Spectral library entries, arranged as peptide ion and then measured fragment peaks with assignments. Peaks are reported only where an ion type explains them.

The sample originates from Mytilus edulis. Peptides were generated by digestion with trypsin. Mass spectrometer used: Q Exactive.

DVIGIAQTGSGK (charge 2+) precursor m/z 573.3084
84.045 20 immonium Q-NH3
84.081 28 immonium K-NH3
86.096 100 immonium L/I
101.071 12 immonium Q
129.102 38 y1-H2O+
130.086 23 y1-NH3+
147.112 30 y1+
171.112 10 internal IG
187.107 58 a2+
215.102 26 b2+
348.186 11 y4+
385.209 9 b4+
449.233 18 y5+
560.266 6 y6-NH3+
648.329 34 y7+
761.412 10 y8+
818.434 47 y9+
931.517 14 y10+
Probability correct: 99%

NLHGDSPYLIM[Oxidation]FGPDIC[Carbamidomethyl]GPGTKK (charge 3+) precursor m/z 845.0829
365.190 15 b3+
530.328 16 y5+
565.286 16 y11++
587.351 20 y6+
624.273 37 b6+
747.377 38 y7+
860.463 39 y8+
884.390 100 b8+
997.466 98 b9+
1072.552 73 y10+
1110.568 14 b10+
1111.538 14 y11-H2O+
1112.558 14 y11-NH3+
1276.628 73 y12+
1359.675 35 y13-CH4SO+
1423.671 15 y13+
Probability correct: 99%

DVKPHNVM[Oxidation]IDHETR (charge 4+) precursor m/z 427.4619
175.118 42 y1+
187.107 100 a2+
271.637 31 y4++
276.166 58 y2+
387.195 31 y3-H2O+
405.207 52 y3+
423.198 21 y10+++
455.550 20 y11+++
542.267 74 y4+
657.293 53 y5+
770.378 35 y6+
853.416 34 y7-CH4SO+
Probability correct: 99%

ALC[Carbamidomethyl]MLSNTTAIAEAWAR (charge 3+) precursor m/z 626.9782
157.133 7 a2+
158.092 5 y1-NH3+
159.091 13 immonium W
175.119 18 y1+
185.128 6 b2+
201.086 6 internal AE
201.123 5 internal LS
246.155 6 y2+
258.122 5 internal AW
345.159 17 b3+
415.206 6 y3-NH3+
432.234 14 y3+
476.199 5 b4+
503.271 44 y4+
589.287 8 b5+
614.299 6 y5-H2O+
632.313 42 y5+
703.351 100 y6+
816.434 54 y7+
887.471 40 y8+
988.519 16 y9+
Probability correct: 99%